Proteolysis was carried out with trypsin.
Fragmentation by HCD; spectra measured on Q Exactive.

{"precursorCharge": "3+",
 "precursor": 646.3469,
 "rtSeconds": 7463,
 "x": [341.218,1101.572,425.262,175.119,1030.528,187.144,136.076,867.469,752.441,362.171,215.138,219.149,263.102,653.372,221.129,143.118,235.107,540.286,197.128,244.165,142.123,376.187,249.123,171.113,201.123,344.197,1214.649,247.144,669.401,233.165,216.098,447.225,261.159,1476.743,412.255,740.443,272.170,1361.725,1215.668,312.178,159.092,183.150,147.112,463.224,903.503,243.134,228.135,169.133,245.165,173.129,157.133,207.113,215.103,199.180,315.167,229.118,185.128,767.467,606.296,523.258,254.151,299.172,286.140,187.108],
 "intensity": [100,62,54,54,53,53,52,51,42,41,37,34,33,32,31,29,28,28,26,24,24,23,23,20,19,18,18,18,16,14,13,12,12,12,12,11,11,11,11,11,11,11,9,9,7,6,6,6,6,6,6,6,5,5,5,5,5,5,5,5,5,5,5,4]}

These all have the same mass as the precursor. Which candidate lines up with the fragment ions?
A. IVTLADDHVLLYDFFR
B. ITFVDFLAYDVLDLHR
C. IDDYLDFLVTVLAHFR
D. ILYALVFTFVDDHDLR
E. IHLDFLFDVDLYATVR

B (ITFVDFLAYDVLDLHR).

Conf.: 0.99
Peak labels: 175.12: y1 +R, 312.18: y2 +H, 425.26: y3 +L, 540.29: y4 +D, 653.37: y5 +L, 752.44: y6 +V, 867.47: y7 +D, 1030.53: y8 +Y, 1101.57: y9 +A, 1214.65: y10 +L, 1361.73: y11 +F, 1476.74: y12 +D, 215.14: b2 +IT, 523.26: y4-NH3, 197.13: b2-H2O, 344.20: b3-H2O, 187.14: a2, 157.13: int LA-CO, 185.13: int LA, 187.11: int VD-CO, 201.12: int LD-CO, 207.11: int AY-CO, 215.10: int VD, 219.15: int FV-CO, 221.13: int TF-CO, 229.12: int LD, 233.17: int FL-CO, 235.11: int AY, 247.14: int FV, 249.12: int TF, 261.16: int FL, 263.10: int DF, 362.17: int FVD, 376.19: int DFL, 447.23: int DFLA, 136.08: Imm-Y
Probably co-isolated: VADLYELVQYAGNIIPR (3+, m/z 645.36): 171.11: b2, 272.17: y2, 286.14: b3, 669.40: y6, 740.44: y7, 903.50: y8